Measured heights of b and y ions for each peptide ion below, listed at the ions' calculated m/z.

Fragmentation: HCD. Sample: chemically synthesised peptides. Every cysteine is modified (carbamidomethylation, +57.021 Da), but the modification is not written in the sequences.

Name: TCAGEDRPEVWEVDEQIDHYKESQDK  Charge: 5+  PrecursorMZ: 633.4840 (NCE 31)
[
147.113 = 14.3 = y1
262.086 = 42.7 = b2
262.140 = 13.8 = y2
333.123 = 11.4 = b3
390.198 = 1.8 = y3
449.219 = 2.4 = y7²⁺
477.230 = 18.1 = y4
508.709 = 14.9 = b9²⁺
517.749 = 20.5 = y8²⁺
545.581 = 11.4 = y13³⁺
558.243 = 40.0 = b10²⁺
575.262 = 19.9 = y9²⁺
578.604 = 2.0 = y14³⁺
606.273 = 15.8 = y5
631.804 = 31.7 = y10²⁺
651.283 = 31.3 = b11²⁺
695.833 = 25.5 = y11²⁺
715.804 = 38.5 = b12²⁺
734.368 = 16.9 = y6
760.355 = 40.5 = y12²⁺
765.338 = 3.2 = b13²⁺
790.315 = 3.2 = b7
817.868 = 100.0 = y13²⁺
822.852 = 6.0 = b14²⁺
867.402 = 42.9 = y14²⁺
897.431 = 15.1 = y7
925.423 = 2.9 = y22³⁺
931.924 = 13.5 = y15²⁺
944.430 = 8.3 = y23³⁺
1016.410 = 13.8 = b9
1024.963 = 5.1 = y16²⁺
1034.490 = 10.3 = y8
1115.479 = 28.0 = b10
1149.517 = 11.0 = y9
1262.601 = 3.0 = y10
1301.558 = 8.3 = b11
]

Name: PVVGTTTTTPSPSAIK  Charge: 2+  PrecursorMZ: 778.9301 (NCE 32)
[
147.113 = 8.9 = y1
197.128 = 100.0 = b2
260.197 = 5.9 = y2
296.197 = 25.3 = b3
331.234 = 4.1 = y3
353.218 = 9.9 = b4
418.266 = 1.1 = y4
454.266 = 7.2 = b5
515.319 = 25.7 = y5
555.314 = 2.4 = b6
602.351 = 3.5 = y6
631.335 = 0.7 = y13²⁺
656.361 = 1.4 = b7
680.870 = 2.0 = y14²⁺
699.404 = 57.5 = y7
757.409 = 1.6 = b8
800.451 = 17.4 = y8
858.457 = 3.6 = b9
901.499 = 20.9 = y9
1002.547 = 21.2 = y10
1042.542 = 2.8 = b11
1103.594 = 21.4 = y11
1204.642 = 9.8 = y12
1226.626 = 1.3 = b13
1261.663 = 35.4 = y13
1297.663 = 0.9 = b14
1360.732 = 28.6 = y14
1459.800 = 2.5 = y15
]

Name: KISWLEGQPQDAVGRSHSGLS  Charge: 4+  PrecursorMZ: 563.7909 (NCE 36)
[
106.050 = 30.1 = y1
110.071 = 18.1 = immonium H
219.134 = 9.1 = y2
242.186 = 7.2 = b2
329.218 = 6.0 = b3
363.187 = 2.8 = y4
379.216 = 2.8 = b6²⁺
400.704 = 3.3 = y8²⁺
407.727 = 4.3 = b7²⁺
437.553 = 28.2 = y13³⁺
450.238 = 2.7 = y9²⁺
485.757 = 5.6 = y10²⁺
500.246 = 1.6 = y5
515.298 = 15.3 = b4
542.261 = 5.8 = y16³⁺
543.270 = 9.9 = y11²⁺
587.278 = 2.0 = y6
607.300 = 11.9 = y12²⁺
628.382 = 24.8 = b5
655.826 = 100.0 = y13²⁺
743.379 = 2.0 = y7
748.366 = 4.4 = y15²⁺
757.424 = 15.3 = b6
800.401 = 12.4 = y8
812.887 = 4.2 = y16²⁺
814.446 = 10.0 = b7
899.469 = 6.4 = y9
942.504 = 4.3 = b8
970.506 = 5.8 = y10
1085.533 = 10.0 = y11
1213.592 = 1.6 = y12
1310.645 = 1.4 = y13
]

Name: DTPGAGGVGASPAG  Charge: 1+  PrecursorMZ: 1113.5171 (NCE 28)
[
244.129 = 21.9 = y3
331.161 = 12.5 = y4
371.156 = 1.0 = b4
402.198 = 0.9 = y5
442.193 = 4.4 = b5
459.220 = 4.5 = y6
499.215 = 2.8 = b6
556.236 = 8.1 = b7
558.288 = 9.3 = y7
615.310 = 8.6 = y8
655.305 = 36.2 = b8
672.331 = 12.3 = y9
712.326 = 11.7 = b9
743.368 = 2.9 = y10
783.363 = 36.1 = b10
800.390 = 1.4 = y11
870.395 = 58.1 = b11
897.442 = 100.0 = y12
967.448 = 1.4 = b12
998.490 = 2.1 = y13
1038.485 = 6.9 = b13
]

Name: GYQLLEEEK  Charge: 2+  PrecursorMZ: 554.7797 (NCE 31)
[
147.113 = 17.7 = y1
221.092 = 35.2 = b2
276.155 = 24.7 = y2
324.166 = 4.8 = y5²⁺
349.151 = 42.2 = b3
405.198 = 21.1 = y3
444.737 = 4.2 = y7²⁺
462.235 = 10.7 = b4
526.269 = 1.4 = y8²⁺
534.241 = 45.7 = y4
575.319 = 2.3 = b5
647.325 = 77.4 = y5
760.409 = 100.0 = y6
888.467 = 45.7 = y7
]

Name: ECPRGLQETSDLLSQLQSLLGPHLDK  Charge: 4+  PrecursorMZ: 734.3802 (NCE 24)
[
147.113 = 4.8 = y1
262.140 = 7.3 = y2
290.081 = 46.9 = b2
305.171 = 1.4 = y5²⁺
333.682 = 4.5 = y6²⁺
357.174 = 3.0 = b6²⁺
375.224 = 5.4 = y3
390.224 = 2.9 = y7²⁺
421.203 = 11.1 = b7²⁺
446.766 = 2.2 = y8²⁺
479.268 = 2.5 = y13³⁺
485.724 = 15.7 = b8²⁺
490.282 = 5.5 = y9²⁺
512.283 = 1.4 = y4
516.963 = 2.2 = y14³⁺
536.248 = 17.0 = b9²⁺
554.311 = 9.4 = y10²⁺
554.658 = 2.4 = y15³⁺
579.764 = 5.4 = b10²⁺
609.336 = 15.8 = y5
610.854 = 18.4 = y11²⁺
622.011 = 3.6 = y17³⁺
637.278 = 27.0 = b11²⁺
655.693 = 7.0 = y18³⁺
666.357 = 51.7 = y6
674.883 = 15.2 = y12²⁺
693.820 = 24.2 = b12²⁺
713.340 = 10.4 = b6
718.399 = 100.0 = y13²⁺
750.362 = 17.8 = b13²⁺
774.941 = 74.7 = y14²⁺
779.441 = 25.9 = y7
793.878 = 3.6 = b14²⁺
831.483 = 28.6 = y15²⁺
841.398 = 7.3 = b7
857.907 = 7.1 = b15²⁺
882.480 = 86.3 = y24³⁺
888.996 = 45.6 = y16²⁺
892.525 = 6.1 = y8
914.449 = 4.2 = b16²⁺
932.512 = 58.3 = y17²⁺
970.441 = 5.7 = b8
979.557 = 19.8 = y9
983.036 = 30.5 = y18²⁺
1047.557 = 19.9 = y19²⁺
1071.489 = 2.3 = b9
1107.616 = 10.9 = y10
1111.587 = 2.0 = y20²⁺
1220.700 = 4.4 = y11
1273.548 = 2.2 = b11
1435.790 = 2.4 = y13
]

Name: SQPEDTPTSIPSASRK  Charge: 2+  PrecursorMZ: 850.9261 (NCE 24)
[
216.098 = 8.9 = b2
442.193 = 1.6 = b4
557.220 = 2.6 = b5
645.368 = 21.3 = y6
658.268 = 5.2 = b6
743.381 = 100.0 = y14²⁺
758.452 = 1.8 = y7
1043.584 = 19.0 = y10
1056.484 = 1.9 = b10
1144.632 = 8.6 = y11
1259.659 = 2.6 = y12
1388.702 = 1.8 = y13
1485.754 = 16.7 = y14
]

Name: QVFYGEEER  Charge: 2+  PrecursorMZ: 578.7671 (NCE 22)
[
175.119 = 4.0 = y1
228.134 = 41.3 = b2
304.162 = 8.4 = y2
375.203 = 11.2 = b3
391.669 = 18.7 = y6²⁺
433.204 = 13.1 = y3
465.204 = 40.3 = y7²⁺
514.738 = 1.4 = y8²⁺
538.266 = 3.6 = b4
562.247 = 10.5 = y4
595.287 = 0.6 = b5
619.268 = 100.0 = y5
724.330 = 0.4 = b6
782.332 = 43.8 = y6
853.373 = 0.5 = b7
929.400 = 68.0 = y7
982.415 = 0.4 = b8
1028.468 = 2.3 = y8
]

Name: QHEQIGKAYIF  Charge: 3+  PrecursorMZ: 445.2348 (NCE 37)
[
166.086 = 100.0 = y1
266.125 = 9.2 = b2
395.167 = 17.4 = b3
523.226 = 7.3 = b4
636.310 = 3.7 = b5
693.331 = 8.3 = b6
]

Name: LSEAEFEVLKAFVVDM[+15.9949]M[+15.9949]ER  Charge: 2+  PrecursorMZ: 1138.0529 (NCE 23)
[
175.119 = 14.3 = y1
598.232 = 100.0 = y4
713.259 = 41.9 = y5
806.357 = 12.8 = b7
812.328 = 38.4 = y6
905.425 = 60.8 = b8
911.396 = 35.3 = y7
973.474 = 41.5 = y16²⁺
1018.509 = 50.7 = b9
1058.464 = 57.3 = y8
1217.641 = 37.2 = b11
1257.597 = 41.4 = y10
1370.681 = 14.7 = y11
]

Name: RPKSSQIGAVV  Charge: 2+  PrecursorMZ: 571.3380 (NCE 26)
[
118.086 = 1.9 = y1
217.155 = 17.9 = y2
254.161 = 5.4 = b2
288.192 = 0.7 = y3
345.213 = 1.9 = y4
382.256 = 1.5 = b3
399.235 = 3.0 = b7²⁺
427.746 = 3.9 = b8²⁺
458.297 = 1.4 = y5
463.264 = 62.9 = b9²⁺
469.288 = 1.0 = b4
512.799 = 100.0 = b10²⁺
556.320 = 1.1 = b5
684.379 = 5.9 = b6
797.463 = 10.8 = b7
854.484 = 5.8 = b8
888.515 = 1.6 = y9
925.521 = 28.8 = b9
985.568 = 0.7 = y10
1024.590 = 3.5 = b10
]

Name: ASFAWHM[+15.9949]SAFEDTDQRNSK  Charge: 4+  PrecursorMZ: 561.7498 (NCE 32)
[
147.113 = 96.6 = y1
159.076 = 79.6 = b2
234.145 = 16.4 = y2
306.145 = 23.9 = b3
316.677 = 63.3 = y5²⁺
424.715 = 51.3 = y7²⁺
482.228 = 42.2 = y8²⁺
546.749 = 19.1 = y9²⁺
561.246 = 100.0 = y14³⁺
620.284 = 59.6 = y10²⁺
623.272 = 62.1 = y15³⁺
632.347 = 56.9 = y5
641.271 = 17.7 = b11²⁺
646.951 = 57.8 = y16³⁺
655.802 = 34.9 = y11²⁺
695.974 = 50.5 = y17³⁺
699.318 = 58.3 = y12²⁺
724.985 = 26.1 = y18³⁺
747.374 = 41.5 = y6
772.836 = 52.9 = y13²⁺
841.365 = 62.8 = y14²⁺
848.422 = 34.8 = y7
934.388 = 19.1 = b8
934.405 = 19.1 = y15²⁺
963.449 = 40.5 = y8
1397.629 = 20.6 = y12
]

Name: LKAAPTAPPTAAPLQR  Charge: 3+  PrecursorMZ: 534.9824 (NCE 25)
[
175.119 = 0.8 = y1
242.186 = 5.4 = b2
257.161 = 8.9 = y4²⁺
292.679 = 1.5 = y5²⁺
313.223 = 1.2 = b3
327.203 = 2.6 = b7²⁺
328.198 = 0.3 = y6²⁺
375.729 = 5.9 = b8²⁺
384.261 = 5.0 = b4
416.262 = 0.9 = y3
424.255 = 1.9 = b9²⁺
427.248 = 5.7 = y8²⁺
474.779 = 3.1 = b10²⁺
475.775 = 100.0 = y9²⁺
510.298 = 4.6 = b11²⁺
513.314 = 27.1 = y4
545.816 = 5.0 = b12²⁺
582.361 = 3.8 = b6
584.352 = 9.0 = y5
610.343 = 4.8 = y12²⁺
653.398 = 50.7 = b7
655.389 = 11.0 = y6
745.428 = 0.3 = y15²⁺
750.451 = 1.5 = b8
756.436 = 6.9 = y7
853.489 = 21.0 = y8
948.551 = 1.6 = b10
950.542 = 3.5 = y9
1019.588 = 1.8 = b11
1021.579 = 0.3 = y10
1090.625 = 1.5 = b12
]